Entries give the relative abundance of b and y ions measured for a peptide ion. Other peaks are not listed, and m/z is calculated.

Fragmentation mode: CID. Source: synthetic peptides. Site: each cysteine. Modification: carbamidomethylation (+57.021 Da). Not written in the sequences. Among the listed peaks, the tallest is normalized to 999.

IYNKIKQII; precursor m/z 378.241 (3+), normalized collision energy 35
132.102 130 y(1)
245.186 30 y(2)
277.155 80 b(2)
307.715 20 y(5)^2
371.763 70 y(6)^2
373.245 70 y(3)
428.784 350 y(7)^2
444.769 70 b(7)^2
501.340 599 y(4)
510.316 999 y(8)^2
519.293 30 b(4)
614.424 10 y(5)
888.530 10 b(7)

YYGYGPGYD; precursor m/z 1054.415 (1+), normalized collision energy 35
297.108 30 y(2)
354.130 20 y(3)
384.155 20 b(3)
451.182 999 y(4)
508.204 949 y(5)
547.219 30 b(4)
604.240 40 b(5)
671.267 380 y(6)
701.293 60 b(6)
728.289 669 y(7)
758.314 280 b(7)
891.352 100 y(8)
921.378 879 b(8)

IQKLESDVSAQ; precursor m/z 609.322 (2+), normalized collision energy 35
218.114 130 y(2)
242.150 170 b(2)
305.146 270 y(3)
306.689 50 b(5)^2
370.245 80 b(3)
404.214 140 y(4)
457.253 40 b(8)^2
483.329 160 b(4)
488.751 10 y(9)^2
500.769 50 b(9)^2
519.241 100 y(5)
536.288 280 b(10)^2
552.780 90 y(10)^2
699.404 170 b(6)
735.316 120 y(7)
814.430 240 b(7)
848.400 210 y(8)
913.499 829 b(8)
976.495 470 y(9)
1000.531 300 b(9)
1071.568 999 b(10)
1104.553 30 y(10)

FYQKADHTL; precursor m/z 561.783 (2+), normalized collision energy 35
233.150 130 y(2)
284.150 87 b(4)^2
311.139 261 b(2)
370.208 130 y(3)
406.717 87 y(7)^2
439.198 130 b(3)
445.711 261 b(7)^2
485.235 87 y(4)
488.248 174 y(8)^2
496.235 999 b(8)^2
638.330 43 b(5)
684.367 304 y(6)
753.357 174 b(6)
812.426 348 y(7)
890.416 304 b(7)

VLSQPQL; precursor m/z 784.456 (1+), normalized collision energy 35
260.160 20 y(2)
357.213 999 y(3)
428.250 90 b(4)
485.272 30 y(4)
525.303 20 b(5)
572.304 80 y(5)
653.362 120 b(6)
685.388 20 y(6)

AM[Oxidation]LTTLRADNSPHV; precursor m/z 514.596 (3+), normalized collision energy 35
219.080 110 b(2)
332.164 60 b(3)
352.198 10 y(3)
402.226 10 b(7)^2
433.212 20 b(4)
448.223 40 y(8)^2
495.258 20 b(9)^2
504.765 50 y(9)^2
553.273 30 y(5)
555.289 140 y(10)^2
605.812 370 y(11)^2
644.322 20 b(12)^2
662.354 999 y(12)^2
712.851 10 b(13)^2
735.872 30 y(13)^2

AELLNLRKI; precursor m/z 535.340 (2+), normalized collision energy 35
201.087 240 b(2)
260.197 50 y(2)
314.171 250 b(3)
322.216 30 y(5)^2
378.758 180 y(6)^2
416.298 130 y(3)
427.255 40 b(4)
435.300 999 y(7)^2
469.793 140 b(8)^2
499.821 140 y(8)^2
529.382 110 y(4)
643.425 599 y(5)
654.382 20 b(6)
756.509 360 y(6)
810.483 120 b(7)
869.593 180 y(7)
938.578 30 b(8)

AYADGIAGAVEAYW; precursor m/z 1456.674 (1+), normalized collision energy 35
591.277 40 b(6)
662.314 70 b(7)
667.309 80 y(5)
719.336 30 b(8)
738.346 20 y(6)
790.373 130 b(9)
795.367 70 y(7)
866.404 50 y(8)
889.441 230 b(10)
1018.484 310 b(11)
1036.510 60 y(10)
1089.521 400 b(12)
1151.537 140 y(11)
1252.584 999 b(13)

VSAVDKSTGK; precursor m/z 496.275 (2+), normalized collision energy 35
147.113 50 y(1)
187.108 60 b(2)
204.134 30 y(2)
258.145 70 b(3)
260.658 50 y(5)^2
300.671 30 b(6)^2
305.182 50 y(3)
318.172 10 y(6)^2
344.187 20 b(7)^2
357.213 60 b(4)
367.706 90 y(7)^2
392.214 90 y(4)
394.711 110 b(8)^2
403.224 719 y(8)^2
423.222 30 b(9)^2
446.740 999 y(9)^2
472.240 220 b(5)
520.309 200 y(5)
600.335 250 b(6)
635.336 699 y(6)
687.367 50 b(7)
734.404 230 y(7)
788.415 100 b(8)
805.441 300 y(8)
845.436 60 b(9)
892.473 90 y(9)